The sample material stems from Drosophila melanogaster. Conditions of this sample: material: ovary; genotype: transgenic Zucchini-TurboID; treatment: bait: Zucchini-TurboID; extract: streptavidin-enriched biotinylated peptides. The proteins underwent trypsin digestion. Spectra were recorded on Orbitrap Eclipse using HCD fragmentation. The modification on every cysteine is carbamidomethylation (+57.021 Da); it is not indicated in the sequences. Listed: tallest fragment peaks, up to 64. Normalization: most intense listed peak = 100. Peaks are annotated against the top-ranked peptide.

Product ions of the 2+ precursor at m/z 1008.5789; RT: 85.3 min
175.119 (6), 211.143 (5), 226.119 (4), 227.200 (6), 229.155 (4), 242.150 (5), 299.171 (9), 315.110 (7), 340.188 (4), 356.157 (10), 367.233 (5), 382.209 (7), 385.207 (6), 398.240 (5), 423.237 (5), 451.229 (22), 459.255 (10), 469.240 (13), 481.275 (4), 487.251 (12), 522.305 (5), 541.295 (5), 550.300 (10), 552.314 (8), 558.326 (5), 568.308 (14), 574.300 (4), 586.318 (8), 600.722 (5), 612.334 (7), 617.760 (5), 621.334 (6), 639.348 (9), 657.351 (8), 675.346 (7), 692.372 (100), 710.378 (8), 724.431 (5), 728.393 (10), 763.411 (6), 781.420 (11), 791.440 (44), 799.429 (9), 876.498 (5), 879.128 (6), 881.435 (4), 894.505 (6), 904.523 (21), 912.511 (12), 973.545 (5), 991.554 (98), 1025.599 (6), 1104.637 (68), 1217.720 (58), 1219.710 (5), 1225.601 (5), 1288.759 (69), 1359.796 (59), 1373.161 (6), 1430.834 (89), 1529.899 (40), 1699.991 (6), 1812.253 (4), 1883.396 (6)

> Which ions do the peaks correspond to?
692.372 is y6, 991.554 is y9, 1430.834 is y14, 1288.759 is y12, 1104.637 is y10, 1359.796 is y13, 1217.720 is y11, 791.440 is y7, 1529.899 is y15, 904.523 is y8, 568.308 is b7-H2O, 469.240 is b6-H2O, 912.511 is b11, 487.251 is b6, 781.420 is b10-H2O, 728.393 is b9, 459.255 is a6, 356.157 is b5-H2O, 799.429 is b10, 639.348 is b8-H2O, 299.171 is int. GAGL, 586.318 is b7, 710.378 is b9-H2O, 657.351 is b8, 675.346 is y6-NH3, 1025.599 is b12, 175.119 is y1, 894.505 is b11-H2O, 558.326 is a7, 242.150 is int. AGL, 973.545 is y9-H2O, 367.233 is int. IVPG

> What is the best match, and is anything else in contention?
#1 STGAGLVAAALISIVPGYISR (prob. 0.99)

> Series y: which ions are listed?
y1, y6, y7, y8, y9, y10, y11, y12, y13, y14 and y15.

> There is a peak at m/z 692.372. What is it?
The m/z 692.372 peak is y6, meaning the last 6 residues (PGYISR), charge 1+.

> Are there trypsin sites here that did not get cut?
Missed cleavages: none.

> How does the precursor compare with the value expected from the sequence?
The calculated m/z is 1008.5780, so the error is +0.9 ppm.